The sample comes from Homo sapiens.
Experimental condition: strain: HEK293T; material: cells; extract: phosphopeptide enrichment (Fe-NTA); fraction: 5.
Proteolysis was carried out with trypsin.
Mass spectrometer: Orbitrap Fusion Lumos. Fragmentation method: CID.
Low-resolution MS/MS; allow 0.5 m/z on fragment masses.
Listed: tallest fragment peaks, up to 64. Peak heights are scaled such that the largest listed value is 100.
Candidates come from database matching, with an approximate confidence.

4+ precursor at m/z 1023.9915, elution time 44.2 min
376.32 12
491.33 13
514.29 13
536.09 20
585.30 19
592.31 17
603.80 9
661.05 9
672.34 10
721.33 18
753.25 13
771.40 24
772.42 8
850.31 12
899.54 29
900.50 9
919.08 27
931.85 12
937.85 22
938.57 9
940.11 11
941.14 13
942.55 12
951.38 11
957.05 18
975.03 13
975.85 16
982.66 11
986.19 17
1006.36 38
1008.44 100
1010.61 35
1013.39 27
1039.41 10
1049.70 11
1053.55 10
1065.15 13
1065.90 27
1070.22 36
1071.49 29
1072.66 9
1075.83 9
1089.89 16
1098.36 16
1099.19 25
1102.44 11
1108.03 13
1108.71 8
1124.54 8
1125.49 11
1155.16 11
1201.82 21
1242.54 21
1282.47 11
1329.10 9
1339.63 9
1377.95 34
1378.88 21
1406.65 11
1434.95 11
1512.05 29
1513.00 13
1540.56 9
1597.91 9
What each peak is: 376.32 -> y1; 491.33 -> y2; 514.29 -> b3; 585.30 -> b4; 592.31 -> y3; 672.34 -> b5; 721.33 -> y4; 771.40 -> b6; 772.42 -> b6 isotope; 850.31 -> y5; 899.54 -> b7; 900.50 -> b7 isotope; 951.38 -> y6; 957.05 -> y24(3+); 1008.44 -> y26(3+); 1049.70 -> y16-98(2+); 1053.55 -> b9-18; 1070.22 -> y15(2+); 1071.49 -> b9; 1072.66 -> b9 isotope; 1125.49 -> y8; 1155.16 -> y17(2+); 1242.54 -> y19(2+); 1282.47 -> b12; 1329.10 -> y21(2+); 1339.63 -> b13; 1377.95 -> y22(2+); 1434.95 -> y24(2+); 1597.91 -> y28(2+)
Candidates, best first:
* (tmt)-NAVASVQN(deam)GPGGGPSSSSIGS(ph)ASK(tmt)SDESSTEETDK(tmt) - 0.30
* (tmt)-NAVASVQNGPGGGPSSSSIGS(ph)ASK(tmt)SDESSTEETDK(tmt) with an M+1 precursor - 0.15
* (tmt)-NAVASVQNGPGGGPSSSSIGSASK(tmt)S(ph)DESSTEETDK(tmt) with an M+1 precursor - 0.15
* (tmt)-NAVASVQNGPGGGPSSSSIGSAS(ph)K(tmt)SDESSTEETDK(tmt) with an M+1 precursor - 0.10
* anything else - 0.30
Precursor neutral mass: 4091.937 Da